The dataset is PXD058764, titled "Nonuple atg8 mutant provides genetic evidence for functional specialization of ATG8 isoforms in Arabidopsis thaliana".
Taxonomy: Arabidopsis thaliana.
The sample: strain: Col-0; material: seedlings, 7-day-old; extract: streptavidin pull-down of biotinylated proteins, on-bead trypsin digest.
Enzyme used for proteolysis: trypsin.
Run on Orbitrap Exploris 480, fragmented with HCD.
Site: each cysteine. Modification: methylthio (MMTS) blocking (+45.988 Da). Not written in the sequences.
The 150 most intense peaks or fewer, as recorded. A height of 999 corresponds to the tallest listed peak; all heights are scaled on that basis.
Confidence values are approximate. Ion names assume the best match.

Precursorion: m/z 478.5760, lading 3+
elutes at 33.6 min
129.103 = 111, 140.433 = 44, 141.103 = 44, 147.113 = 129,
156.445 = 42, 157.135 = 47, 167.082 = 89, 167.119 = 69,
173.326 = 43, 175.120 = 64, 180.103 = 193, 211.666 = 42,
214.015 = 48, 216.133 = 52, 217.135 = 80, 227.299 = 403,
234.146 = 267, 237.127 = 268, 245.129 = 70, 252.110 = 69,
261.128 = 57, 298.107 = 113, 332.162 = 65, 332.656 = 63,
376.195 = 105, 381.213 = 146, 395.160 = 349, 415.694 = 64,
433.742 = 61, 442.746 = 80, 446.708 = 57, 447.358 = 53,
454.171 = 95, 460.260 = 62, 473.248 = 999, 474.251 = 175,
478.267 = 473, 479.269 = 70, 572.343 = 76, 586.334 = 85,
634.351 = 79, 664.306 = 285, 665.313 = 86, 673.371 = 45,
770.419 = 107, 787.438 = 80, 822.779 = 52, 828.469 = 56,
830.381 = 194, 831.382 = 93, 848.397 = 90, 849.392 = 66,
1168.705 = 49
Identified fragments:
m/z 175.120: y1 +R
m/z 376.195: y3 +SN
m/z 473.248: y4 +P
m/z 237.127: y4 2+
m/z 586.334: y5 +L
m/z 673.371: y6 +S
m/z 770.419: y7 +P
m/z 664.306: b6
m/z 332.656: b6 2+
m/z 848.397: b8 +PS
m/z 830.381: b8-H2O
m/z 415.694: b8-H2O 2+
m/z 252.110: internal HN
m/z 454.171: internal HNSD
m/z 474.251: y4 13C
m/z 665.313: b6 13C
m/z 831.382: b8-H2O 13C
Candidate peptides:
* PIHNSDPSLPSNR (99%)
Mods: none; Formula: C60H96N20O21; Calculated monoisotopic mass: 1432.7059 Da; Precursor error: +0.2 ppm; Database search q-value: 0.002; Measured neutral mass: 1432.706 Da; Order taken from the database: P1-D6, S11-N12